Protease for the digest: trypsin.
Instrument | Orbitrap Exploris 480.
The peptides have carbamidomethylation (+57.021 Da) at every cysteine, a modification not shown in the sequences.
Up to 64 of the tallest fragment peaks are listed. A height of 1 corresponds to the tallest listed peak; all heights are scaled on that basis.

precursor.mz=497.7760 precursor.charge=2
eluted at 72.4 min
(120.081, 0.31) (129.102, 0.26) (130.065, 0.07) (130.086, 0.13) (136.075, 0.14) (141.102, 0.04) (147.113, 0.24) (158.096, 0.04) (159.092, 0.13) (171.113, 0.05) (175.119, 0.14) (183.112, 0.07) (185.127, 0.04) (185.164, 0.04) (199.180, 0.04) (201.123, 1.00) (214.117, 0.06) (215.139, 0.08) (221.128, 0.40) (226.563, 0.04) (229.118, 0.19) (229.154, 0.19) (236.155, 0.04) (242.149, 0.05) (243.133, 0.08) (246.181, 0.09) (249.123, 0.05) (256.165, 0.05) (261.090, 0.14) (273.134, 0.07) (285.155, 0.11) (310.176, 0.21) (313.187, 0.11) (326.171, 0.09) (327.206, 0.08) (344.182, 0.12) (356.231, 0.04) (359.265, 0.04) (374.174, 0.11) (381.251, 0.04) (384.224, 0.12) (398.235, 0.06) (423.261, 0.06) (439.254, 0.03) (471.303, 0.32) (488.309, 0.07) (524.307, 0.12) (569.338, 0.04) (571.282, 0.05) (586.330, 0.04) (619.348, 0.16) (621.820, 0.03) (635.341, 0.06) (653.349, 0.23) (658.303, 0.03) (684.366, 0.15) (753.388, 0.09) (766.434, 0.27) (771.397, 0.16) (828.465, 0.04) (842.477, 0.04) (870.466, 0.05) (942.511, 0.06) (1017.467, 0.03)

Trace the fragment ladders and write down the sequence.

Neutral mass 993.537 Da (precursor m/z 497.7760, 2+).

The y-ion series, read from the C-terminus, with a start of 19.018 (water plus a proton):
y1 147.113: +128.095 = K
y2 310.176: +163.063 = Y
y3 423.261: +113.085 = L/I
y4 524.307: +101.046 = T
y5 653.349: +129.042 = E
y6 766.434: +113.085 = L/I
What remains between the final y ion and the whole peptide (MH+)? 228.11 = a gap that may be D + L/I, or E + V, or M + P (this step gives no order)

What the steps support is [228.11]LETLYK; they leave the rest open. L stands for leucine or isoleucine, which have the same mass.

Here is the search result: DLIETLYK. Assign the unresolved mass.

Gap 228.11 -> DL (228.111)
Total: 993.538 Da calculated, 993.537 Da from the precursor.

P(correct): 99%
Ions assigned: {"y1": 147.113, "y2": 310.176, "y3": 423.261, "y4": 524.307, "y5": 653.349, "y6": 766.434, "b2": 229.118, "y1-H2O": 129.102, "y1-NH3": 130.086, "y5-H2O": 635.341, "a2": 201.123, "internal IET-H2O": 326.171, "internal IET": 344.182, "Imm-Y": 136.075}
Apparently also in the isolation window: LGRIEDSVMELVK, charge 3, m/z 496.94; its peaks: b2 171.113, y2 246.181, y3 359.265, y4 488.309, b5 569.338, y5 619.348, b6 684.366, b7 771.397, b8 870.466